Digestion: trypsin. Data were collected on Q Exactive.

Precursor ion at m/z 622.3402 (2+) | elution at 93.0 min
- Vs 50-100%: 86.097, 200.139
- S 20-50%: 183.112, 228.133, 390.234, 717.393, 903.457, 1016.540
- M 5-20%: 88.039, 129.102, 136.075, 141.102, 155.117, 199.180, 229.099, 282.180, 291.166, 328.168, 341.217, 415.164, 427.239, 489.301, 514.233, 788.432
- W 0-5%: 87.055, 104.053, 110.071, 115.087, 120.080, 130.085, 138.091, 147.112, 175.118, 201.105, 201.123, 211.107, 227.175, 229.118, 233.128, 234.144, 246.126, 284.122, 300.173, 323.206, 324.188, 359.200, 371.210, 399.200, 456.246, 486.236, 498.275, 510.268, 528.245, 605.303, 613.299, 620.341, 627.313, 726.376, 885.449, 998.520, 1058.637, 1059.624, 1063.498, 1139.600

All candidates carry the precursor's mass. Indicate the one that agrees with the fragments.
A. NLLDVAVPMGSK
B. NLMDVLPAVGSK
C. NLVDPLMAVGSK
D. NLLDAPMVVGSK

D. Matched b and y ion counts: 9 for A, 6 for B, 6 for C and 14 for D.

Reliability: near certain
Peaks accounted for: 86.097: imm L/I; 87.055: a1+; 88.039: imm D; 104.053: imm M; 129.102: y1-H2O+; 130.085: y1-NH3+; 147.112: y1+; 199.180: LL-CO internal; 200.139: a2+; 201.105: PM-CO internal; 201.123: LD-CO internal; 211.107: b2-NH3+; 227.175: LL internal; 228.133: b2+; 229.099: PM internal; 229.118: LD internal; 234.144: y2+; 284.122: DAP internal; 291.166: y3+; 323.206: b3-H2O+; 324.188: b3-NH3+; 328.168: PMV internal; 341.217: b3+; 359.200: y7++; 390.234: y4+; 415.164: DAPM internal; 427.239: PMVV internal; 456.246: b4+; 489.301: y5+; 620.341: y6+; 717.393: y7+; 788.432: y8+; 885.449: y9-H2O+; 903.457: y9+; 1016.540: y10+